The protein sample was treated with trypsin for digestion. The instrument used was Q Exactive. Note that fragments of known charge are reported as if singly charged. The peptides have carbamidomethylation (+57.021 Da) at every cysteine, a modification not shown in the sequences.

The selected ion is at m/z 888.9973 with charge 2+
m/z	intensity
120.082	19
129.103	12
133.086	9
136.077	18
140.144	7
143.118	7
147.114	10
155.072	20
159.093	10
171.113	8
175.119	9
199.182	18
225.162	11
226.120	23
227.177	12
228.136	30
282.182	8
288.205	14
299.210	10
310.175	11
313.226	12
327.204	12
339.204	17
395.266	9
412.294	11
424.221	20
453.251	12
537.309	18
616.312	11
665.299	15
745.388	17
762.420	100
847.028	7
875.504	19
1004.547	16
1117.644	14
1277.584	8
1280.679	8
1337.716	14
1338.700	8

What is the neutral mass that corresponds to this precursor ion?
From (m/z − 1.00728) × 2 we get 1775.980 Da.

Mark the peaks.
- y_6, 762.42
- internal-IN, 228.14
- internal-PQ, 226.12
- y_3, 424.22
- y_7, 875.50
- imm Y, 136.08
- y_4, 537.31
- internal-LPQ, 339.20
- y_6-17, 745.39
- y_8, 1004.55
- y_11, 1337.72
- b_4, 327.20
- a_2, 129.10
- internal-PQIN, 453.25
- y_2, 310.18
- internal-PQINY, 616.31
- y_1, 147.11
- a_4, 299.21
- internal-GL, 171.11
- internal-GL-28, 143.12

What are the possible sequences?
{"VGLGLGYLELPQINYK": "99%"}

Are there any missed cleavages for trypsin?
Zero missed sites.

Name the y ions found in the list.
y1, y2, y3, y4, y6, y7, y8 and y11.

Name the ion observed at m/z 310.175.
m/z 310.175 is labelled y_2, which refers to the last 2 residues (YK), charge 1+.